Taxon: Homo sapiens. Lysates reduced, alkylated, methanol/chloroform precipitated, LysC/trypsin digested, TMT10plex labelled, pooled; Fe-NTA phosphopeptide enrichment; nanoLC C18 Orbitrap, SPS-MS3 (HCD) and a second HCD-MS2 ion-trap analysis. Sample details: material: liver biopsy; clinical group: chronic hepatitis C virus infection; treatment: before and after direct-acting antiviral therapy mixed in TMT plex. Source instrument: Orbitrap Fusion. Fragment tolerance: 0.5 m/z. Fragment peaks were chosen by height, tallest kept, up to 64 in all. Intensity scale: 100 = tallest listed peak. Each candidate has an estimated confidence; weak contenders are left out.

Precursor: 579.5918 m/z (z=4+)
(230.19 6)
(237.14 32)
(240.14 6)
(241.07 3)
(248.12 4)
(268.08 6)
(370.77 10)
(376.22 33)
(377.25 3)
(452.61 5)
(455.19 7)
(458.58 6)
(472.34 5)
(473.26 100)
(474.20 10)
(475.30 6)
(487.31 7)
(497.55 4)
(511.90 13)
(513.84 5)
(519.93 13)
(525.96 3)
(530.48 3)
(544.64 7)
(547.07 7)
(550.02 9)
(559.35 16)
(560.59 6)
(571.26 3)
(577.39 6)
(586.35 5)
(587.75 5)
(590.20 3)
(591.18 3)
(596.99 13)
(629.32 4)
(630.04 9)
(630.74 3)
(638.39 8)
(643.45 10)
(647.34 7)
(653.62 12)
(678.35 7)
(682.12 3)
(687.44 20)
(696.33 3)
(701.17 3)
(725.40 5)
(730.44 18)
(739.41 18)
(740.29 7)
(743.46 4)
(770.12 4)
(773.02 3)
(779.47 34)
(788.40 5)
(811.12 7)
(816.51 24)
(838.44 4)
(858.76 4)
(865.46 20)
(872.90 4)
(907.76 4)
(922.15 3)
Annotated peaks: {"237.14": "y_2 2+", "370.77": "y_5 2+", "376.22": "y_1", "377.25": "y_1 isotope", "473.26": "y_2", "474.20": "y_2 isotope", "511.90": "b_5-H3PO4 2+", "550.02": "y_9 2+", "559.35": "a_1", "586.35": "y_3", "643.45": "y_4", "687.44": "b_8-H2O 2+", "739.41": "b_10-H3PO4 2+", "743.46": "b_2", "779.47": "b_10-H2O 2+", "816.51": "b_12-H3PO4 2+", "865.46": "b_12 2+ or y_14 2+", "872.90": "b_13-H3PO4 2+"}
Best candidate: [TMT6plex]-K[TMT6plex]RPS[Phospho]LPSSPSPGLPK[TMT6plex], 0.45; else [TMT6plex]-K[TMT6plex]RPSLPSS[Phospho]PSPGLPK[TMT6plex], 0.45; else [TMT6plex]-K[TMT6plex]RPSLPS[Phospho]SPSPGLPK[TMT6plex], 0.05
Too few site-determining ions to place the modification firmly.
Protein: Transforming growth factor beta-1-induced transcript 1 protein (TGFB1I1, O43294); Location: 134-148; Protein's organism: Homo sapiens; Precursor neutral mass: 2314.338 Da